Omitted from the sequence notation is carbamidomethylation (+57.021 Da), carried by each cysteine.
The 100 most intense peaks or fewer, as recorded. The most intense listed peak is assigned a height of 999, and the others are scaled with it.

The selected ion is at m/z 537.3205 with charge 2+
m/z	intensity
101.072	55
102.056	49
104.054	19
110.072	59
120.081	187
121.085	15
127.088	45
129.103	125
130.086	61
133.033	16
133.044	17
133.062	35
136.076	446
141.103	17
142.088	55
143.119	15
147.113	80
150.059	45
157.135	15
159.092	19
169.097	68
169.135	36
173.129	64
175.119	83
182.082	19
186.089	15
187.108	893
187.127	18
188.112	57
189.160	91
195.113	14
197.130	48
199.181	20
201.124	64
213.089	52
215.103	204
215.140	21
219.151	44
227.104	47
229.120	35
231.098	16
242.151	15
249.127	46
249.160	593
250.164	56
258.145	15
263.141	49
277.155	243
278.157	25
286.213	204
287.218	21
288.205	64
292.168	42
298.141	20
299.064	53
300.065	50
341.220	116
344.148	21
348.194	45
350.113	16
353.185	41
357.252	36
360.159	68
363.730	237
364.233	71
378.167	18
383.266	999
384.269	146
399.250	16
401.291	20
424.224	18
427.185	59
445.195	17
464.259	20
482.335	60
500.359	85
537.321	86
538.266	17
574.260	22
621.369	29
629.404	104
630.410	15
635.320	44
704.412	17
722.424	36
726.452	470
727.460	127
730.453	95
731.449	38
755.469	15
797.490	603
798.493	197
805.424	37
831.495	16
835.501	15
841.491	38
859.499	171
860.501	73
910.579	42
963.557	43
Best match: YIAPEVILR (prob. 0.90)
PTMs: none
Calculated mass: 1072.6281 Da
Precursor mass error: -1.5 ppm
Cleavages seen: 8 of 8
Precursor neutral mass: 1072.626 Da
Order taken from the database: none
Assigned peaks:
imm. E 102.056
imm. Y 136.076
y1 175.119
a2 249.160
a2+i 250.164
b2 277.155
b2+i 278.157
y2 288.205
int APE 298.141
b3 348.194
y6^2 363.730
y6^2+i 364.233
y7^2 399.250
y3 401.291
y4 500.359
precursor^2 537.321
y5 629.404
y5+i 630.410
y6 726.452
y6+i 727.460
y7 797.490
y7+i 798.493
y8 910.579

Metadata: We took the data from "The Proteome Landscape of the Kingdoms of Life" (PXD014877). Conditions of this sample: organism: Gallus gallus; fraction: high-pH fraction 7. Protein digestion was performed with trypsin. How were the spectra acquired? On Q Exactive, using HCD.